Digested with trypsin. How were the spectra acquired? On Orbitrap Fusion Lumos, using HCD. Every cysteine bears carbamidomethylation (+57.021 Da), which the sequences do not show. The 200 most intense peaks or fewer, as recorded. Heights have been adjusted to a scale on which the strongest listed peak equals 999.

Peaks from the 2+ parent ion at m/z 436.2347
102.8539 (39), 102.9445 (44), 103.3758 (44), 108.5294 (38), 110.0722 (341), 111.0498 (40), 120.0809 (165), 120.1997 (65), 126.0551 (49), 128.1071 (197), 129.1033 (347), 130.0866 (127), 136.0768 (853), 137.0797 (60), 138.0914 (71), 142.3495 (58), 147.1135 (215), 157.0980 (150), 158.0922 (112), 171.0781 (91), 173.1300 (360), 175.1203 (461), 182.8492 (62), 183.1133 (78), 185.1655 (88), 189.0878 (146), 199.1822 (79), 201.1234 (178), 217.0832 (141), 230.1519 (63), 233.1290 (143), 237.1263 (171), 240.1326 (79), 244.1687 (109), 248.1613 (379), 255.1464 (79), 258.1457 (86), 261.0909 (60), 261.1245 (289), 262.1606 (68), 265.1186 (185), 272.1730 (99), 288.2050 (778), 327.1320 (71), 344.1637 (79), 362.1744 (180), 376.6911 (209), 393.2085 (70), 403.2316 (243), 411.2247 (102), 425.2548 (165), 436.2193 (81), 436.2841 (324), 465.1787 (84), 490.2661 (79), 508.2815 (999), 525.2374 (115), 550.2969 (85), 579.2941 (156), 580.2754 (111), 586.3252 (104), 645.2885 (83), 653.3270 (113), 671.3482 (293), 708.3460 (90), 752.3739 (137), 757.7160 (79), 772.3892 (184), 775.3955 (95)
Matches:
  VTYPYTK | secure, 99%
Calculated mass: 870.4487 Da
Mass error: +7.0 ppm
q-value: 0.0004
Precursor neutral mass: 870.455 Da
Marked peaks:
- y(1), 147.1135
- y(2), 248.1613
- y(3), 411.2247
- y(4), 508.2815
- y(5), 671.3482
- y(6), 772.3892
- b(2), 201.1234
- y(1)-H2O, 129.1033
- y(1)-NH3, 130.0866
- y(2)-H2O, 230.1519
- y(4)-H2O, 490.2661
- y(5)-H2O, 653.3270
- b(2)-H2O, 183.1133
- a(2), 173.1300
- internal TYP-H2O, 344.1637
- internal TYP, 362.1744
- internal TYPY, 525.2374
- Y immonium, 136.0768
- Y immonium iso1, 137.0797